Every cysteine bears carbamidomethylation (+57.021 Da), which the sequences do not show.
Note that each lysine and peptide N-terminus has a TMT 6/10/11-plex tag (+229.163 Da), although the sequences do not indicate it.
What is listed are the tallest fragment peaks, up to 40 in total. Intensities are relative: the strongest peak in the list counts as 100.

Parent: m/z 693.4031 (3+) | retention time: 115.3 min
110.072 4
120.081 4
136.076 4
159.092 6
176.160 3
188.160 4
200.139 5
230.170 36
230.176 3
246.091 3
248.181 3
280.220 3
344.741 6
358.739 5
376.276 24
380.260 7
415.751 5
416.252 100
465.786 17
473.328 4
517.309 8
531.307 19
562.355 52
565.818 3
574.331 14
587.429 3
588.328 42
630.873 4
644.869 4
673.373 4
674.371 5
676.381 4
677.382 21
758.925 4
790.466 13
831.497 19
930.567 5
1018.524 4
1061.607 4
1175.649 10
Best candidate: KEDVMNILDWK (99%)
Chemical formula: C86[13C]12H159N18[15N]3O25S; Calculated monoisotopic mass: 2077.1850 Da; Precursor error: +1.2 ppm; Explained intensity: 80%; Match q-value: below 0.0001; Source protein: Iron-responsive element-binding protein 2 (IREB2, P48200); Location: 60-70; Organism: Homo sapiens; Residues the ladder does not order: none
Assigned peaks: b3(2+) at 416.252, y2 at 562.355, b6(2+) at 588.328, cleaved tag at 230.170, y1 at 376.276, y3 at 677.382, b5(2+) at 531.307, b3 at 831.497, b4(2+) at 465.786, y4 at 790.466, b6 at 1175.649, imm(W) at 159.092, b2(2+) at 358.739, b4 at 930.567, b7(2+) at 644.869, b5 at 1061.607, b9(2+) at 758.925, y7-H2O(2+) at 565.818, internal-MN at 246.091, b1 at 587.429

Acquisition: Taxon: Homo sapiens. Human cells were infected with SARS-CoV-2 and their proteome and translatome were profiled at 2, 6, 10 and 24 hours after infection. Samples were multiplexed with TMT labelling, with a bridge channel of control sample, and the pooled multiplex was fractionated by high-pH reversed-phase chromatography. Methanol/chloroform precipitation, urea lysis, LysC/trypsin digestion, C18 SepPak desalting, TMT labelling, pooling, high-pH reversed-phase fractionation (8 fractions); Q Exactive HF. Experimental condition: run type: fraction series; material: cells; fraction: 6. Digestion protease: trypsin. The instrument was Q Exactive HF, and the fragmentation method was HCD.